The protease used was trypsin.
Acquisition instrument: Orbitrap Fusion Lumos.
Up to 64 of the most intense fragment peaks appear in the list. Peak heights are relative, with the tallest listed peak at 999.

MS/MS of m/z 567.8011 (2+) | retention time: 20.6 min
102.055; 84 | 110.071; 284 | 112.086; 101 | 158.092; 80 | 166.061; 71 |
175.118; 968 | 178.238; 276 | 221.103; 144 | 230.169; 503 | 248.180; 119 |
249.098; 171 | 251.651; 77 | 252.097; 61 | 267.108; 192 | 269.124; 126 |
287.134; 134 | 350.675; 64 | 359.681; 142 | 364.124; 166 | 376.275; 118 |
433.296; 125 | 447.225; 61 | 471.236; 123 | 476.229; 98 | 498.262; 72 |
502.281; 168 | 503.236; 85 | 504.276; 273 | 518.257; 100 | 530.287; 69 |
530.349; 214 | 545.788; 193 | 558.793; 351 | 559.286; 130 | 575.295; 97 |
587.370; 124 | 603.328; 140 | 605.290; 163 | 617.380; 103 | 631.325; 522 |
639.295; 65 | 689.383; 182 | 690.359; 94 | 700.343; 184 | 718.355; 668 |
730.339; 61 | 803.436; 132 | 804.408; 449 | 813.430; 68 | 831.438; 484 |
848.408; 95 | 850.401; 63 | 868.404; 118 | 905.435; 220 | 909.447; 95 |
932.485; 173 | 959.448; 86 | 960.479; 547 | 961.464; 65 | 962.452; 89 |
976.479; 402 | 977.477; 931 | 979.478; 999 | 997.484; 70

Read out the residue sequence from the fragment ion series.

The precursor's neutral mass is 1133.588 Da, given m/z 567.8011 and charge 2+.

With water plus a proton (19.018) as the starting point, the y ladder from the C-terminus reads:
y1 175.118: +156.100 = R
y? 504.276: +329.158 = unidentified residues
y? 848.408: +344.132 = unidentified residues
Final y -> MH+: 286.19 = G with the terminal +229.16

Take a proton (1.007) as the start and read the b series from the N-terminus:
b? 502.281: +501.274 = unidentified residues
b? 631.325: +129.044 = E
b? 718.355: +87.030 = S
b? 831.438: +113.083 = L/I
b? 960.479: +129.041 = E
Going from the last b ion to the whole peptide (MH+ minus water): 156.11 = R

Between the cleavages of b 502.281 and y 848.408, by the precursor mass: 215.09 = possibly N + T, or Q + S

These singly charged ions give only part of the sequence: [+229.1629]-G<gap 215.09>ESLER. L is written for L/I.

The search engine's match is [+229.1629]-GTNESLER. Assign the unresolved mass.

The gap of 215.09 is TN, calculated 215.091.
The peptide's calculated mass is 1133.588 Da.

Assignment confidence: secure, 99%
Ions assigned:
175.118  y1
504.276  y4
848.408  y7
502.281  b3
631.325  b4
718.355  b5
831.438  b6
960.479  b7
158.092  y1-NH3
287.134  y2-NH3
730.339  y6-NH3
700.343  b5-H2O
813.430  b6-H2O
603.328  a4
690.359  a5
932.485  a7
558.793  parent-H2O++
559.286  parent-NH3++
102.055  imm(E)
112.086  imm(R-NH3)
230.169  cleaved tag